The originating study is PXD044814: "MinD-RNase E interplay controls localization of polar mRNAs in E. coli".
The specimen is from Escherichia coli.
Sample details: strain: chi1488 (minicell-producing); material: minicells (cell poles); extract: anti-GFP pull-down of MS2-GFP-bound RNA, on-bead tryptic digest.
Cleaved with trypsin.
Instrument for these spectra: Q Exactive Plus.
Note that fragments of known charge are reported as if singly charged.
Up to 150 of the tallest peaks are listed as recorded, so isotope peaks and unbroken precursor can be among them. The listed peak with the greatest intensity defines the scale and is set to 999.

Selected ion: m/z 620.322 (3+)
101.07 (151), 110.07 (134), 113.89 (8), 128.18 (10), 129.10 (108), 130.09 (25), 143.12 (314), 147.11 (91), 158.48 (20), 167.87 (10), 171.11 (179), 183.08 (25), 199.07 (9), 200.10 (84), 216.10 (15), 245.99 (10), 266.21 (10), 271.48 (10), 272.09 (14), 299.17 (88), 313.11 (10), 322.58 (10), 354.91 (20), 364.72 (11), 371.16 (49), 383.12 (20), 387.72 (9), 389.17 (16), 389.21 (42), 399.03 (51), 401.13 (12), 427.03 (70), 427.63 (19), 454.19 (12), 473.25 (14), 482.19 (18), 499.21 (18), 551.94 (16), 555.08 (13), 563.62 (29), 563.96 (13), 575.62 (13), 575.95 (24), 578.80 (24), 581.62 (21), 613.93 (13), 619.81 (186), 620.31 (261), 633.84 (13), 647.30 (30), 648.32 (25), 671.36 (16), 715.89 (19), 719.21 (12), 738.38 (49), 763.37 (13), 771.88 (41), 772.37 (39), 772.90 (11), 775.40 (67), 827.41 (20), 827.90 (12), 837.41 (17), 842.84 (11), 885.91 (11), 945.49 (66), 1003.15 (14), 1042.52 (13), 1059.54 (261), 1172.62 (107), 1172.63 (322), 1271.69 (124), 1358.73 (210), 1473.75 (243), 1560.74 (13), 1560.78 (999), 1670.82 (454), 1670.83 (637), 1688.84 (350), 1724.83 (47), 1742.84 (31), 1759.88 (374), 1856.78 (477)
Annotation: y1 (147.11); y3 (389.21); y5 (647.30); y6 (775.40); y8 (945.49); y8++ (473.25); y9 (1059.54); y10 (1172.63); y11 (1271.69); y12 (1358.73); y13 (1473.75); y14 (1560.78); y15 (1688.84); y15+++ (563.62); y16 (1759.88); b2 (171.11); b3 (299.17); b13++ (671.36); y1-H2O (129.10); y1-NH3 (130.09); y9-NH3 (1042.52); y14-H2O++ (771.88); y14-NH3++ (772.37); y15-H2O (1670.83); y16-NH3 (1742.84); a2 (143.12); internal AQ (200.10); internal QS (216.10); internal SDSV (389.17); Imm-Q (101.07); y15+++ isotope (563.96)
Interpretation: VAQSDSVINGLKEENQK
Confidence in the match: almost certain
Formula: C77H131N23O30
Intensity explained: 67%
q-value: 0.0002
From protein: Uncharacterized protein YgiM (ygiM, P0ADU0)
Position in protein: 127-143